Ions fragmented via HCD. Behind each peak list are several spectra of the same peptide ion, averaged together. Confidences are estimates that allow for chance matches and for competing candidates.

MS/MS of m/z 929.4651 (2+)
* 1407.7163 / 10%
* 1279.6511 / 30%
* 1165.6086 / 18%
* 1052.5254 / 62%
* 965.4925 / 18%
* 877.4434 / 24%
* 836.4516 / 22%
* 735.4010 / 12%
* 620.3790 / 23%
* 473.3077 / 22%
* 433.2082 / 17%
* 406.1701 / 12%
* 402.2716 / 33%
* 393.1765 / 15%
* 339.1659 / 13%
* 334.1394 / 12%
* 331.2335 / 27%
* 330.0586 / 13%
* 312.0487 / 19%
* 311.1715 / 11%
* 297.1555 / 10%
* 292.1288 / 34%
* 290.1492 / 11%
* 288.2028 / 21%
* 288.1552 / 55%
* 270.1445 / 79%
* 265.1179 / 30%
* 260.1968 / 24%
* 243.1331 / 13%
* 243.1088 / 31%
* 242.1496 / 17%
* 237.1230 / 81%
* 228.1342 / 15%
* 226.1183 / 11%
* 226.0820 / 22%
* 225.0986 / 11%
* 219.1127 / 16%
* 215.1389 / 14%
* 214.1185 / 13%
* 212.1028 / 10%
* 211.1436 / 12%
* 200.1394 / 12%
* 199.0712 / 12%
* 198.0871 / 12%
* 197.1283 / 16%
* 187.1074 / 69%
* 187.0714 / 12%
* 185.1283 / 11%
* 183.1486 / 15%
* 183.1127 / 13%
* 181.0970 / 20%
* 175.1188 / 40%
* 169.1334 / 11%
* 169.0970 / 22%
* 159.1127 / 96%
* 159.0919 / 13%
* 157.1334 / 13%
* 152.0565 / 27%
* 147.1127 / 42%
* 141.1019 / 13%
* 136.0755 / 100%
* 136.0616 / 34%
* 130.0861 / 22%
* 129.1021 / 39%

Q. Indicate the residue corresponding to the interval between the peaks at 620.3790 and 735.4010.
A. The observed gap, 115.0220, agrees with the residue mass of aspartate (D), 115.0269.

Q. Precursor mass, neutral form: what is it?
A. A neutral mass of 1856.916 Da follows from (m/z − 1.00728) × 2.

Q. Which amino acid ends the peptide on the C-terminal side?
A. Lysine (K).

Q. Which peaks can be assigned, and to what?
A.
147.1127 y1
260.1968 y2
331.2335 y3
402.2716 y4
473.3077 y5
620.3790 y6
735.4010 y7
836.4516 y8
965.4925 y9
1052.5254 y10
1165.6086 y11
1279.6511 y12
1407.7163 y13
187.1074 b2
288.1552 b3
129.1021 y1-H2O
130.0861 y1-NH3
877.4434 y16-NH3++
169.0970 b2-H2O
270.1445 b3-H2O
433.2082 b4-H2O
159.1127 a2
157.1334 internal AL-CO
185.1283 internal AL
200.1394 internal NL-CO
214.1185 internal AAA
219.1127 internal FA
228.1342 internal NL
237.1230 internal TY-CO
243.1088 internal QN
265.1179 internal TY
290.1492 internal FAA
292.1288 internal YQ
334.1394 internal DFA
393.1765 internal TYQ
406.1701 internal YQN
136.0755 Imm-Y

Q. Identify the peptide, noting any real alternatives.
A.
  SVTYQNLSETDFAAALK: 0.99